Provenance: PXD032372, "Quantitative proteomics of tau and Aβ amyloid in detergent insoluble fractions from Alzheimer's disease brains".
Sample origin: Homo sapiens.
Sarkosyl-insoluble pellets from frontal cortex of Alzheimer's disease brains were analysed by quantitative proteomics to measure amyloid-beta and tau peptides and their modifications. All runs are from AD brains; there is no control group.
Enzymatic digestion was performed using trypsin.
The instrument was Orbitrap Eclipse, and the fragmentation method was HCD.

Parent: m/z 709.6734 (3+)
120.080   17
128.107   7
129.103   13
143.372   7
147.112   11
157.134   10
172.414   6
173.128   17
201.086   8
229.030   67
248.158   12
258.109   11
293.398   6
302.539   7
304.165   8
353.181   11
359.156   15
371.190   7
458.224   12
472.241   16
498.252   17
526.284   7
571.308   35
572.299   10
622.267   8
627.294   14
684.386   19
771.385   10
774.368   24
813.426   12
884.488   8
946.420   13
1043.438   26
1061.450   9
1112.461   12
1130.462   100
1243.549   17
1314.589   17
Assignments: 147.112 = y1 +K, 248.158 = y2 +T, 498.252 = y4 +SY, 627.294 = y5 +E, 774.368 = y6 +F, 946.420 = y8 +GD, 1043.438 = y9 +N[Ammonia-loss], 1130.462 = y10 +S, 1243.549 = y11 +I, 622.267 = y11++, 1314.589 = y12 +A, 458.224 = b4, 571.308 = b5 +L, 684.386 = b6 +I, 813.426 = b7 +E, 884.488 = b8 +A, 129.103 = y1-H2O, 1112.461 = y10-H2O, 173.128 = a2, 201.086 = int(EA), 258.109 = int(EQ), 353.181 = int(EQL-H2O), 359.156 = int(TEQ), 371.190 = int(EQL), 472.241 = int(TEQL), 120.080 = F immonium
Leading candidate: VTEQLIEAISN[Ammonia-loss]GDFESYTK [0.75]; or other [0.25]